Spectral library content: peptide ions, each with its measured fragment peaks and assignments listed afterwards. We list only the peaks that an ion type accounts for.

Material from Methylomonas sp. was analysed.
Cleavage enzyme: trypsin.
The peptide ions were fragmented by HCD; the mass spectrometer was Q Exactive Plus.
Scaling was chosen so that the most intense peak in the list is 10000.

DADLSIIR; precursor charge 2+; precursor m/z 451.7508
159.077 | 10000 a2
488.319 | 8286 y4
175.119 | 6387 y1
716.430 | 5581 y6
601.403 | 3699 y5
187.072 | 2681 b2
271.176 | 2029 y2-NH3
158.092 | 1196 y1-NH3
288.202 | 1155 y2
401.288 | 1146 y3
699.404 | 1061 y6-NH3
298.139 | 733 internal-DLS-H2O
112.087 | 618 immonium R-NH3
316.151 | 563 internal-DLS
698.417 | 503 y6-H2O
Probability correct: 99%

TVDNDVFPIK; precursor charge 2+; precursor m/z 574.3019
173.129 | 10000 a2
357.250 | 3525 y3
120.081 | 2318 immonium F
129.103 | 1699 y1-H2O
201.124 | 1699 b2
947.486 | 1615 y8
504.319 | 1382 y4
147.113 | 1353 y1
345.104 | 1218 internal-DND
183.113 | 897 b2-H2O
130.087 | 722 y1-NH3
444.173 | 681 internal-VDND
603.386 | 389 y5
316.150 | 362 b3
260.196 | 346 y2
Probability correct: 99%